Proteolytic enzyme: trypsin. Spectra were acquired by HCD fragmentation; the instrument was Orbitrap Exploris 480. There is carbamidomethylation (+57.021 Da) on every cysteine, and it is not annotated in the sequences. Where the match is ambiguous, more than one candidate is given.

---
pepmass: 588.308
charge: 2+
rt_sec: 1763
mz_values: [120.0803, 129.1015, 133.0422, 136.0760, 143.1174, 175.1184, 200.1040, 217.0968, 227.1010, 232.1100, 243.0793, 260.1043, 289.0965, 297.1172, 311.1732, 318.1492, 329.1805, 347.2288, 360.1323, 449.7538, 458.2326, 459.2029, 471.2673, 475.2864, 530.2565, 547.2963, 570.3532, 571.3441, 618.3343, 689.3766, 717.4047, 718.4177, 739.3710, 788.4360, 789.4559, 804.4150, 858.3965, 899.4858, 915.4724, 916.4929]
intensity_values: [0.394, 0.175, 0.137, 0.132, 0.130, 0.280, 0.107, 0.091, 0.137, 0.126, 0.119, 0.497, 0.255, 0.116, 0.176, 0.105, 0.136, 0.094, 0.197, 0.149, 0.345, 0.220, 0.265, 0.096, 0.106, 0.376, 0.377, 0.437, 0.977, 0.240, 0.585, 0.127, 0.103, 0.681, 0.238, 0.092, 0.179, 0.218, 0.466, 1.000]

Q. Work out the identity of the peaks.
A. 916.4929 [y9], 618.3343 [y6], 788.4360 [y8], 717.4047 [y7], 260.1043 [b2], 547.2963 [y5], 175.1184 [y1], 289.0965 [internal CQ], 459.2029 [b4], 899.4858 [y9-NH3], 360.1323 [internal CQA], 133.0422 [imm C(cam)], 232.1100 [a2], 530.2565 [y10-NH3++]

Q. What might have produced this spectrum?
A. VCQAVAGMLAR, probability 99%

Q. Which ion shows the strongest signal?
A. The m/z 916.4929 peak is y9, meaning the last 9 residues (QAVAGMLAR), charge 1+.

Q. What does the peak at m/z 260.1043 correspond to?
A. m/z: 260.1043 | Ion: b2 | Description: the first 2 residues (VC), charge 1+